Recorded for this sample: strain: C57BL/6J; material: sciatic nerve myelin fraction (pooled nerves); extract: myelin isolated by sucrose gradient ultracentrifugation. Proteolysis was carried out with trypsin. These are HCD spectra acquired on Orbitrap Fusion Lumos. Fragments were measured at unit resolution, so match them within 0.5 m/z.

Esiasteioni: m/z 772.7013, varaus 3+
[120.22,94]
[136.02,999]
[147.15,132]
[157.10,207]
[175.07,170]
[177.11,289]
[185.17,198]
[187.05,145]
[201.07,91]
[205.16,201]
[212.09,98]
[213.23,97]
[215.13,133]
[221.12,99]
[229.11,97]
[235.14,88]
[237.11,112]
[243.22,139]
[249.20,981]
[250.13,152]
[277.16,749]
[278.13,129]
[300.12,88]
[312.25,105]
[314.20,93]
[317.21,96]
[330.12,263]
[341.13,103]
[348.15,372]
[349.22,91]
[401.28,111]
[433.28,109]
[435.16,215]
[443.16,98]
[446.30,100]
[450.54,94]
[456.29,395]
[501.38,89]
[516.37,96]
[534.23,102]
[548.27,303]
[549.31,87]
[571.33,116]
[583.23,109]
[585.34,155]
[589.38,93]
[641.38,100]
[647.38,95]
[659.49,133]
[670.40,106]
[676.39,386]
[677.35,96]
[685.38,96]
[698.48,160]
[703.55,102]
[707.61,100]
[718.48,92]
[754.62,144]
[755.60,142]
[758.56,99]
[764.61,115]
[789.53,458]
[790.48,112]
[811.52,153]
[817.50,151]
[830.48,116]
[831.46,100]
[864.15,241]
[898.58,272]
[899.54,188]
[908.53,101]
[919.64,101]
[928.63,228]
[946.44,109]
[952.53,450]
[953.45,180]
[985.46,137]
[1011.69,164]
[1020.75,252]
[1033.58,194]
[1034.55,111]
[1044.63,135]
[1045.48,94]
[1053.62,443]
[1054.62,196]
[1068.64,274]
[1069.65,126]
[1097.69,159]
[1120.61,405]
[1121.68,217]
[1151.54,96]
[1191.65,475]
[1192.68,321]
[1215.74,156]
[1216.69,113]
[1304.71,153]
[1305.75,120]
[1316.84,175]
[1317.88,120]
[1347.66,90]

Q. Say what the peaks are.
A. y(1) (147.15), y(3) (317.21), y(4) (446.30), y(5) (583.23), y(6) (670.40), y(7) (817.50), y(8) (946.44), y(9) (1033.58), y(10) (1120.61), y(11) (1191.65), y(12) (1304.71), y(13)(2+) (703.55), y(16)(2+) (864.15), y(17)(2+) (928.63), y(19)(2+) (1020.75), b(2) (277.16), b(3) (348.15), b(8)(2+) (456.29), a(2) (249.20), F immonium (120.22), Y immonium (136.02), y(9) 13C (1034.55), y(10) 13C (1121.68), y(11) 13C (1192.68), y(12) 13C (1305.75)

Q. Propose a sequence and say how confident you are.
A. YLALESMCTLASSEFSHEAVK
Match probability: 0.99

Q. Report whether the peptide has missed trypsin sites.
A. No missed sites.

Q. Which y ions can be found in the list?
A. y1, y3, y4, y5, y6, y7, y8, y9, y10, y11, y12, y13, y16, y17 and y19.

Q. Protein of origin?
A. AP-2 complex subunit alpha-1 (Ap2a1, P17426), residues 347 to 367 (not unique: other genes encoding it, 1).